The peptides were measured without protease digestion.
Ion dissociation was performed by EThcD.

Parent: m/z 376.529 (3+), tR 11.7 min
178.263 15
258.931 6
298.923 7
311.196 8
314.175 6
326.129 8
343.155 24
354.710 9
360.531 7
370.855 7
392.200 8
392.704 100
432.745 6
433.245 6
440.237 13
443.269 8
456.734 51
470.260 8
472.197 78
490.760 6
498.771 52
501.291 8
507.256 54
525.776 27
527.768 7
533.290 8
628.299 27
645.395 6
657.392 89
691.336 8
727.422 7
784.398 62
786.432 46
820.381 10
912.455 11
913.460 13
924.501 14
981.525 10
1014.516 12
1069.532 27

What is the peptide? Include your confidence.
MGHERRQTL
Chance of being right: 99%

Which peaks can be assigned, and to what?
392.704 -> c6(2+), 657.392 -> z5, 472.197 -> c4, 784.398 -> c6, 507.256 -> c8(2+), 498.771 -> y8(2+), 456.734 -> c7(2+), 786.432 -> z6, 628.299 -> c5, 343.155 -> c3, 924.501 -> z7+H, 912.455 -> c7, 981.525 -> z8+H, 501.291 -> z4, 326.129 -> b3, 470.260 -> y7(2+), 370.855 -> precursor-NH3(3+), 490.760 -> z8(2+)

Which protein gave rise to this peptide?
Terminal nucleotidyltransferase 5A (TENT5A, Q96IP4), residues 370 to 378; it is shared, with other genes numbering 1.

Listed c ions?
c3, c4, c5, c6, c7 and c8.